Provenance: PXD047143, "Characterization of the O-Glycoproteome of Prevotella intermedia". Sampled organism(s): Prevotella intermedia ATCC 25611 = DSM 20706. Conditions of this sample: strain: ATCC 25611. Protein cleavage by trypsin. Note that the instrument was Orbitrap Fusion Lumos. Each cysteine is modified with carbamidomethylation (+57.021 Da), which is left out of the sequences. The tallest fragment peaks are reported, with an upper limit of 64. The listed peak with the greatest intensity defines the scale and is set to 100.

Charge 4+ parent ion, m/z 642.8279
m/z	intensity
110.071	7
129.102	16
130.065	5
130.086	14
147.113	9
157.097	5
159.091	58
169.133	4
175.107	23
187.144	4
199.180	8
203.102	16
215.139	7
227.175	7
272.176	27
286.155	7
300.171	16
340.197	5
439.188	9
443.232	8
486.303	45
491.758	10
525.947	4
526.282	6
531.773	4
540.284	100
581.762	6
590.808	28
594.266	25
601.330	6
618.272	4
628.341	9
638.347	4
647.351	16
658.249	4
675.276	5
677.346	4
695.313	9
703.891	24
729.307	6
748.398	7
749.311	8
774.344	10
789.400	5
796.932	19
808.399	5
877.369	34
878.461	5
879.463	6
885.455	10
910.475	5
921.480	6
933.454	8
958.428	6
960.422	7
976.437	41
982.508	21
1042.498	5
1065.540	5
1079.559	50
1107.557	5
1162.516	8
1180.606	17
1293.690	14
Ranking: {"TTDGKDMQVWIITPPHFDPNKK": "99%"}
PTMs: none
Monoisotopic mass: 2567.2842 Da
Error: -0.7 ppm
Share of listed intensity explained: 85%
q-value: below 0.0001
Order not fixed by the main ion series: D3-D6, P19-K21
Explained peaks: 147.11 [y1], 486.30 [y4], 601.33 [y5], 748.40 [y6], 885.46 [y7], 443.23 [y7^2], 982.51 [y8], 491.76 [y8^2], 1079.56 [y9], 540.28 [y9^2], 1180.61 [y10], 590.81 [y10^2], 1293.69 [y11], 647.35 [y11^2], 703.89 [y12^2], 796.93 [y13^2], 789.40 [y20^3], 203.10 [b2], 618.27 [b6], 749.31 [b7], 877.37 [b8], 439.19 [b8^2], 976.44 [b9], 1162.52 [b10], 581.76 [b10^2], 129.10 [y1-H2O], 130.09 [y1-NH3], 531.77 [y9-NH3^2], 638.35 [y11-H2O^2], 958.43 [b9-H2O], 175.11 [a2], 187.14 [int(IT-CO)], 199.18 [int(II-CO)], 215.14 [int(IT)], 227.18 [int(II)], 272.18 [int(WI-CO)], 286.16 [int(VW)], 300.17 [int(WI)], 340.20 [int(PNK)], 594.27 [int(PPHFD)], 110.07 [immonium H], 159.09 [immonium W]